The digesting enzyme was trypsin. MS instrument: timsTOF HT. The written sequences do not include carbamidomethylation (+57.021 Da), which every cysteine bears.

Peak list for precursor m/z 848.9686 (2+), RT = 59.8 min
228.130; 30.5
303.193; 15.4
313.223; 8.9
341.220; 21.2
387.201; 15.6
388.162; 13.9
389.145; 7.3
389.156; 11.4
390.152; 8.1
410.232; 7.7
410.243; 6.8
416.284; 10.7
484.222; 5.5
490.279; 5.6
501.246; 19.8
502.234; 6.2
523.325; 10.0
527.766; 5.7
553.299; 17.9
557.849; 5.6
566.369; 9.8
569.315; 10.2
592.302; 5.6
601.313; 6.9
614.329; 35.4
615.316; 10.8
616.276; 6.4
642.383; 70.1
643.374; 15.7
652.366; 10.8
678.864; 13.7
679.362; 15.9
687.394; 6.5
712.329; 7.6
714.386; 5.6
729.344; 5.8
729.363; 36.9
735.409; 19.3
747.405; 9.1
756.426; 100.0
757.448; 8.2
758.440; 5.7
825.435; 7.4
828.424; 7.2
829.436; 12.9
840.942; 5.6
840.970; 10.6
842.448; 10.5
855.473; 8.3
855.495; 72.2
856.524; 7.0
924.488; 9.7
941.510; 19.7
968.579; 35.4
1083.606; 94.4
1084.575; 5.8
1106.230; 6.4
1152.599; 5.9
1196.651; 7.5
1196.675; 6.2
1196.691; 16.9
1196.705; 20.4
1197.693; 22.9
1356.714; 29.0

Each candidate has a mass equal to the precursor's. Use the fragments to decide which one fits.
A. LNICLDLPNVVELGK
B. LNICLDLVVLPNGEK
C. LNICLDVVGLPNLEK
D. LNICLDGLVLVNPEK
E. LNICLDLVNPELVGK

(E)
Matching the b and y ions to the spectrum gives 15 for A, 15 for B, 12 for C, 11 for D and 18 for E.

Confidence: secure
Identified fragments: 756.426 [y7] | 1083.606 [y10] | 855.495 [y8] | 642.383 [y6] | 729.363 [b6] | 614.329 [b5] | 968.579 [y9] | 228.130 [b2] | 1356.714 [y12] | 1197.693 [y11 iso1] | 341.220 [b3] | 501.246 [b4] | 941.510 [b8] | 735.409 [y13^2] | 1196.691 [y11] | 679.362 [y12^2 iso1] | 388.162 [int(NIC)] | 678.864 [y12^2] | 416.284 [y4] | 842.448 [b7] | 924.488 [b8-17] | 313.223 [a3] | 712.329 [b6-17] | 502.234 [int(ICLD)] | 1152.599 [b10] | 484.222 [b4-17]